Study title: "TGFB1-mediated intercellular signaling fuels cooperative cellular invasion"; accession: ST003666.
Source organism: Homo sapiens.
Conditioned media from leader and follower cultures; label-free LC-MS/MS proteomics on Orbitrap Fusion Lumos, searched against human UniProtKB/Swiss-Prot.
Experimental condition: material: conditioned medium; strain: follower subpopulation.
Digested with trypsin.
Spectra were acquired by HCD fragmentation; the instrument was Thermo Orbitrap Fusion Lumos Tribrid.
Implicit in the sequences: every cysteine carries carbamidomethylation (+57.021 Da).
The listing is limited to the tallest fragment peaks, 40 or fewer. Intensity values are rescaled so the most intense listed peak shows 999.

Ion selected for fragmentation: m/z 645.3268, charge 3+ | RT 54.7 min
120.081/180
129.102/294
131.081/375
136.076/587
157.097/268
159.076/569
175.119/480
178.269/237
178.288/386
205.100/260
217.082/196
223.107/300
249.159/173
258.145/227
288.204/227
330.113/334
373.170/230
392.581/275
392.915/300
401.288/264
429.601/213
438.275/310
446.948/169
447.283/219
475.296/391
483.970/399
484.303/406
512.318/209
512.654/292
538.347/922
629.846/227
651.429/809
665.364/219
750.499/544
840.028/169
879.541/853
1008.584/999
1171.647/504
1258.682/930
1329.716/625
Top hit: TGVDTMASYEEVLHLLR (99%)
Modifications: none; Chemical formula: C84H136N22O28S; Calculated monoisotopic mass: 1932.9615 Da; Intensity explained: 66%; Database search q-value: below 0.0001; From protein: Calsyntenin-1 (CLSTN1, O94985); Protein positions: 760-776; Observed mass: 1932.959 Da; Peptide ends: one end was not made by the enzyme; Order taken from the database: T1-G2, T5-M6
Interpreted peaks:
129.102 int. GV-CO
131.081 a2
136.076 imm Y
157.097 int. GV
159.076 b2
175.119 y1
217.082 int. DT
258.145 b3
288.204 y2
373.170 b4
401.288 y3
538.347 y4
629.846 y10 2+
651.429 y5
665.364 y11 2+
750.499 y6
879.541 y7
1008.584 y8
1171.647 y9
1258.682 y10
1329.716 y11